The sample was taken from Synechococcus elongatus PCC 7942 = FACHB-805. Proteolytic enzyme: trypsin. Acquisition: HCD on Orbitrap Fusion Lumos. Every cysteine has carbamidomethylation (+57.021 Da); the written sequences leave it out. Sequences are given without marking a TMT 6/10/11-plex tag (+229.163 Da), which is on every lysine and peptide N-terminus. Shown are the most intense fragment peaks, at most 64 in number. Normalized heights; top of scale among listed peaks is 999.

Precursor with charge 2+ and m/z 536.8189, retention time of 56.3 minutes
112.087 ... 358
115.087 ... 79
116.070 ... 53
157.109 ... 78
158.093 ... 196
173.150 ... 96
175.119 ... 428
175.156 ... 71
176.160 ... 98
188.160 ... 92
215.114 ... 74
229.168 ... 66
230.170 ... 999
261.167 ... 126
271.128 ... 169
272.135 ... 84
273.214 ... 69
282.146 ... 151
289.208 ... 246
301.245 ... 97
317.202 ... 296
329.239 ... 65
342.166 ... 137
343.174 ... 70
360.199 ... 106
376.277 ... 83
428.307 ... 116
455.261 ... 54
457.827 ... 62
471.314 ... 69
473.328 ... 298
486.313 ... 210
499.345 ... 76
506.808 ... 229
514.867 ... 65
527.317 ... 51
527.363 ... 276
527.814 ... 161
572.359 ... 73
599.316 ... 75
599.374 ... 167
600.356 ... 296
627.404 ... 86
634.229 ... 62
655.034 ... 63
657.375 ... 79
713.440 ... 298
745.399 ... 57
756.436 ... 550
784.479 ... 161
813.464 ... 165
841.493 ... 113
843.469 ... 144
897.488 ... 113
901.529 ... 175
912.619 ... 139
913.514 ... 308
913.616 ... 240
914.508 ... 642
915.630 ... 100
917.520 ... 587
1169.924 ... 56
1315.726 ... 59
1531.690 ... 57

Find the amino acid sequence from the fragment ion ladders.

The precursor sits at m/z 536.8189 with charge 2+, so the neutral mass is 1071.623 Da.

y ions, from the C-terminus, starting at water plus a proton (19.018):
y1 175.119: +156.101 = R
y? 360.199: +185.080 = a gap that could be A + N, or G + Q
y? 756.436: +396.237 = an unassigned stretch
Difference between MH+ and the last y ion: 316.19 = S with the terminal +229.16

b ladder, starting at 1.007 for a proton, read from the N-terminus:
b1 317.202: +316.195 = S with the terminal +229.16
b? 600.356: +283.154 = an unassigned stretch
b? 713.440: +113.084 = L/I
b? 784.479: +71.039 = A
b? 841.493: +57.014 = G
Remainder from the last b ion to MH+ minus water: 213.13 = a gap that could be G + R, or N + V

The complement of y 175.119 lies 57.03 from b 841.493: G

Partial sequence: S[gap 283.154]LAGGR. Each L may be isoleucine.

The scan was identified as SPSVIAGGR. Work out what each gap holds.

PSV weighs 283.153, for the gap of 283.154.
Peptide mass: 1071.624 Da (calculated).

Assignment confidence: 0.99
Fragment matches:
ion	m/z
y1 +R	175.119
y4 +AGG	360.199
y8	756.436
b1 +S	317.202
b4 +PSV	600.356
b5 +I	713.440
b6 +A	784.479
b7 +G	841.493
y1-H2O	157.109
y1-NH3	158.093
y2-NH3	215.114
y3-NH3	272.135
y4-NH3	343.174
a1	289.208
a4	572.359
precursor-H2O++	527.814
imm. R-NH3	112.087
whole tag	230.170